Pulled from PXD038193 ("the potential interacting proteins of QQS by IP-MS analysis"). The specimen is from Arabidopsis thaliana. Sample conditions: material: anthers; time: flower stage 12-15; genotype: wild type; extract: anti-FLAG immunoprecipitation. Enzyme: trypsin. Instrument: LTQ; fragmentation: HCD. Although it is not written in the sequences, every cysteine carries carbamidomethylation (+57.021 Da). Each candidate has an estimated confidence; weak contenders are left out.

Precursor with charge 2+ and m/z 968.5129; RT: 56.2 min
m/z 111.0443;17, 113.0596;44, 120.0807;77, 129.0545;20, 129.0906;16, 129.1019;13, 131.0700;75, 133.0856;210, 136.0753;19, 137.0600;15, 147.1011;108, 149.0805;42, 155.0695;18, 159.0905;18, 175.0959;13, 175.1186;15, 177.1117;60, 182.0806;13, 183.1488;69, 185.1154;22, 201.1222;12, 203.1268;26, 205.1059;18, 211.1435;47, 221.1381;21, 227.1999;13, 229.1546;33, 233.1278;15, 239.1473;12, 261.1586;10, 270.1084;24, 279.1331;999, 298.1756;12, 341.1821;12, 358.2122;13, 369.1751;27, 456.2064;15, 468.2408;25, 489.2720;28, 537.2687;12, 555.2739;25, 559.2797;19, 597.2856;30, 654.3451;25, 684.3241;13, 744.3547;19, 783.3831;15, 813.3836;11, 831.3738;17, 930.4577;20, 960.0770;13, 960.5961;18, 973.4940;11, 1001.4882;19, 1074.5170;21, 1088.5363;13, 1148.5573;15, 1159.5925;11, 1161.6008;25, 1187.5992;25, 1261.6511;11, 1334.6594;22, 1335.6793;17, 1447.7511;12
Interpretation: VSPGDVVEFSGIFLPIPY (prob. 99%)
PTMs: none
Elemental formula: C94H138N18O26
Theoretical neutral mass: 1935.0030 Da
Precursor mass error: +4.3 ppm
Matched intensity: 59%
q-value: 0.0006
Organism: Arabidopsis thaliana
Termini: one end was not made by the enzyme
Marked peaks:
182.0806  y(1)
279.1331  y(2)
489.2720  y(4)
341.1821  b(4)
456.2064  b(5)
555.2739  b(6)
654.3451  b(7)
783.3831  b(8)
930.4577  b(9)
1074.5170  b(11)
1187.5992  b(12)
1334.6594  b(13)
1447.7511  b(14)
537.2687  b(6)-H2O
1159.5925  a(12)
183.1488  int LP-CO
211.1435  int LP
261.1586  int IF
270.1084  int PGD
358.2122  int FLP
369.1751  int PGDV
597.2856  int PGDVVE
120.0807  imm F
136.0753  imm Y